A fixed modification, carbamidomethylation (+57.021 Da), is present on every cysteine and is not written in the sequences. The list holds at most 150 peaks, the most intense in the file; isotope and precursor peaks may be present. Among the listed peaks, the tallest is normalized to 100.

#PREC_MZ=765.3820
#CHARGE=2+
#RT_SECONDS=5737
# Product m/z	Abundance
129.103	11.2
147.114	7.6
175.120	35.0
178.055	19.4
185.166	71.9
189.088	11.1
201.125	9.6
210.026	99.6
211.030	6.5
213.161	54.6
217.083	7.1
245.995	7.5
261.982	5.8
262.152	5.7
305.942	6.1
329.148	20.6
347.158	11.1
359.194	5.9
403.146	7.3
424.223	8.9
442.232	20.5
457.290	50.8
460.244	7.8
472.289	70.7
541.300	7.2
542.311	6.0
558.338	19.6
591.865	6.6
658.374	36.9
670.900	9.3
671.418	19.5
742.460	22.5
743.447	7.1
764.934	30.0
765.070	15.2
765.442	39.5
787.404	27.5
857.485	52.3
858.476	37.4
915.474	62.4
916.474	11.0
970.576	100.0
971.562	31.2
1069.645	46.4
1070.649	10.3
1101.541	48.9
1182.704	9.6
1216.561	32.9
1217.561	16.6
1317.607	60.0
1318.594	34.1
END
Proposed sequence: VLTDGEGAEWPLSR - almost certain
Calculated mass: 1528.7522 Da; Precursor error: -1.8 ppm; Backbone bonds with an ion: 9 of 13; Measured neutral mass: 1528.749 Da
Peak annotations:
  185.166 a2
  472.289 y4
  915.474 y8
  1317.607 y12
  213.161 b2
  1101.541 y10
  658.374 y5
  175.120 y1
  1216.561 y11
  787.404 y6
  1217.561 y11 M+1
  189.088 internal TD-CO
  916.474 y8 M+1
  201.125 internal LS
  403.146 internal TDGE
  217.083 internal TD
  262.152 y2

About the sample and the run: Proteins were cut into peptides with trypsin. Recorded on Q Exactive.